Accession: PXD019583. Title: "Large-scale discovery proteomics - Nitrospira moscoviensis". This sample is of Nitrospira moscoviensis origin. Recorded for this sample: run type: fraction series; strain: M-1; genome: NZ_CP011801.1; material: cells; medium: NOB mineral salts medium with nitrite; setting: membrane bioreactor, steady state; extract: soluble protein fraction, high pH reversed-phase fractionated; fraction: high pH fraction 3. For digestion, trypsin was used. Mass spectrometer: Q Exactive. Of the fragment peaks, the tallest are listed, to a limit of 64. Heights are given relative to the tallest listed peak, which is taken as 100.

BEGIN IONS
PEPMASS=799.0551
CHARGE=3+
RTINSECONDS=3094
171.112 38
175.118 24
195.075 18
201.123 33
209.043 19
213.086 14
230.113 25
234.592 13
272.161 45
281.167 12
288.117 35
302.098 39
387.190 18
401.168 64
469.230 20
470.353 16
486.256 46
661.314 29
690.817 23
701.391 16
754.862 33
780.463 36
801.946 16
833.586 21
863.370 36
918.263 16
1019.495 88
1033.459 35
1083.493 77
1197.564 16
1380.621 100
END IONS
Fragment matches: 175.118 [y1], 272.161 [internal-SIA], 288.117 [b3], 661.314 [y5], 690.817 [y12²⁺], 754.862 [y13²⁺], 863.370 [y7], 1380.621 [y12]
Assignment: TGETQSIAVKPSYGLSDEEVER - probable, 90%
Chemical formula: C101H163N27O40
Theoretical neutral mass: 2394.1551 Da
Matched intensity: 32%
Backbone bonds with an ion: 6 of 21
Organism: Nitrospira moscoviensis
Residues the ladder does not order: T1-E3, T4-V9, P11-L15, S16-D17, E18-E21